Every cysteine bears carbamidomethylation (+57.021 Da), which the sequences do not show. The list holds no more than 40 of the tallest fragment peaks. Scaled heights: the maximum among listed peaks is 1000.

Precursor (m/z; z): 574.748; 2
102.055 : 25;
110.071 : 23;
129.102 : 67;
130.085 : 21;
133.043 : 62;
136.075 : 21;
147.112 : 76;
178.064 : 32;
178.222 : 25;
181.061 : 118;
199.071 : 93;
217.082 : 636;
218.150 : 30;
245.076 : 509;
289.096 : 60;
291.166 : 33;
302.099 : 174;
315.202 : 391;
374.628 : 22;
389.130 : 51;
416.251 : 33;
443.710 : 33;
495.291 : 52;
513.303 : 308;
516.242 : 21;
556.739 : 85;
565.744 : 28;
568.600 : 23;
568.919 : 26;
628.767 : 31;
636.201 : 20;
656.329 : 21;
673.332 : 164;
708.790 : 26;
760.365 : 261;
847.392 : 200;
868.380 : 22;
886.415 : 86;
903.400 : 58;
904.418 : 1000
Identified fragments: y1 (147.11) | y2 (218.15) | y3 (315.20) | y4 (416.25) | y5 (513.30) | y6 (673.33) | y7 (760.37) | y8 (847.39) | y9 (904.42) | b2 (245.08) | b3 (302.10) | b4 (389.13) | y1-H2O (129.10) | y1-NH3 (130.09) | y5-H2O (495.29) | y9-H2O (886.42) | y9-H2O 2+ (443.71) | a2 (217.08) | prec-H2O 2+ (565.74) | immonium E (102.06) | immonium C(cam) (133.04)
Suggested sequence: DEGSSCPTPAK
Estimated confidence: confident, 99%
Other possibilities: none found
Modified residues: only the fixed ones
Bonds covered: 9 of 10
Observed mass: 1147.481 Da
Termini: one end was not made by the enzyme
Residues whose order the peaks leave open: D1-E2

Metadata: The sample: run type: standard; material: synthetic tryptic peptide pool. The fragmentation method was HCD, and the measurements were made on Orbitrap Fusion ETD. Origin: chemical peptide synthesis.